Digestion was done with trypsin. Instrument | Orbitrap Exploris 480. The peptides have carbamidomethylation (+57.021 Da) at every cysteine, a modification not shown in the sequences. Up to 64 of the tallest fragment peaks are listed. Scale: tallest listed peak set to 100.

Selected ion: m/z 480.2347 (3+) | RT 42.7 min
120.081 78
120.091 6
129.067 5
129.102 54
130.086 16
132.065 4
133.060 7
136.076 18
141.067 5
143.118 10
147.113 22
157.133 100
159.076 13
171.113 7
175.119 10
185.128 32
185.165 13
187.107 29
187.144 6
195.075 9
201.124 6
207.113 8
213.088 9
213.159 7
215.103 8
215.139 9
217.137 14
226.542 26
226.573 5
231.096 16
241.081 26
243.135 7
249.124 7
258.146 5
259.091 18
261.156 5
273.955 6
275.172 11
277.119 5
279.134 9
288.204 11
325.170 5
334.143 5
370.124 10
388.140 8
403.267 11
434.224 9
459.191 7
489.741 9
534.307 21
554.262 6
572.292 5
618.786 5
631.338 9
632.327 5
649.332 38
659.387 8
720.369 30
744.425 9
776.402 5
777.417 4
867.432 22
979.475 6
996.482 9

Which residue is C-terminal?
That is lysine (K).

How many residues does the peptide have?
Its length is 13 residues.

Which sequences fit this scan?
ALEEEFADMKGAK - 99%

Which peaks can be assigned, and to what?
imm. F 120.081
int. GA 129.067
y1-H2O 129.102
y1-NH3 130.086
y1 147.113
a2 157.133
b2 185.128
y2-NH3 201.124
int. LE-CO 215.139
int. EE-CO 231.096
int. EE-H2O 241.081
int. LE 243.135
int. EF-CO 249.124
y3-NH3 258.146
int. EE 259.091
y3 275.172
int. EF 277.119
y6 2+ 325.170
y4 403.267
y8 2+ 434.224
y9-H2O 2+ 489.741
y5 534.307
y10-H2O 2+ 554.262
y11-H2O 2+ 618.786
y6 649.332
y7 720.369
y8 867.432
y9 996.482

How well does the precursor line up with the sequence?
We calculate m/z 480.2343, so the error is +0.9 ppm.